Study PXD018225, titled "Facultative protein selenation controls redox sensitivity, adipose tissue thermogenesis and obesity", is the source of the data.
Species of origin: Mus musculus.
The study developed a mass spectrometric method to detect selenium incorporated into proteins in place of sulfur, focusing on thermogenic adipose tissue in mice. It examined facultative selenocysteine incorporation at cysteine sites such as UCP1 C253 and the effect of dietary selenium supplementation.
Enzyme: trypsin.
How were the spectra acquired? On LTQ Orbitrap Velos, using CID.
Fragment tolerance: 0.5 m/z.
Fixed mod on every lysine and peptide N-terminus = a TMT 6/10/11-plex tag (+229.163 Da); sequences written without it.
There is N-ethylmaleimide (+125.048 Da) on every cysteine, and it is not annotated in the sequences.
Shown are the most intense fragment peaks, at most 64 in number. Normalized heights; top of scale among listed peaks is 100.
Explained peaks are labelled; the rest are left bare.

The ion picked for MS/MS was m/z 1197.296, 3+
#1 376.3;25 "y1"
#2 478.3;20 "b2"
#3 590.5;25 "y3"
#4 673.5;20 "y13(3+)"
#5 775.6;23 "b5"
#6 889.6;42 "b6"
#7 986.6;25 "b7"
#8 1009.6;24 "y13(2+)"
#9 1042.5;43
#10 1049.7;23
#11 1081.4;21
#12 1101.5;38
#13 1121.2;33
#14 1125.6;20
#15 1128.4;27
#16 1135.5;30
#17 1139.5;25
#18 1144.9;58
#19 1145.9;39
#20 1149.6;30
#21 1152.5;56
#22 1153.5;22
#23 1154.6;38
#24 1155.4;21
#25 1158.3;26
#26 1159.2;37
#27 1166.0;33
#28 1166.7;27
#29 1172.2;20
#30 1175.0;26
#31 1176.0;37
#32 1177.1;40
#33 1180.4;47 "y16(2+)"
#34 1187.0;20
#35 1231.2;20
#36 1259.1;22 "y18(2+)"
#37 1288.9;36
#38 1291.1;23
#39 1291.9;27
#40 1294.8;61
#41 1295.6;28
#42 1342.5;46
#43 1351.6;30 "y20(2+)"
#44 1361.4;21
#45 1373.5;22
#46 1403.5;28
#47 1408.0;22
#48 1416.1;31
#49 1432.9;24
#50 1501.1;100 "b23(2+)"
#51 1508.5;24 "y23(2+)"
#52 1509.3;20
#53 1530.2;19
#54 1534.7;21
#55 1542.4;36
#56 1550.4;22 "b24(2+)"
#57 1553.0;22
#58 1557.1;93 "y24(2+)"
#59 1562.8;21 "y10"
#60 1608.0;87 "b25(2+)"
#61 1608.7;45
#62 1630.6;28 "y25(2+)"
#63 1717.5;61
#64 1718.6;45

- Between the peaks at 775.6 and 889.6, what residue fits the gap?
  The residue mass of asparagine (N) is 114.0, which matches the gap of 114.0.

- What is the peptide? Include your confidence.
  TFPTVNPSTGEVICQVAEGNKEDVDK
Reliability: 99%

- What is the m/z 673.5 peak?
  m/z 673.5 is y13(3+): the last 13 residues (CQVAEGNKEDVDK), charge 3+.

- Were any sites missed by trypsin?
  The peptide has 1, after K21.

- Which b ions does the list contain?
  b2, b5, b6, b7, b23, b24 and b25.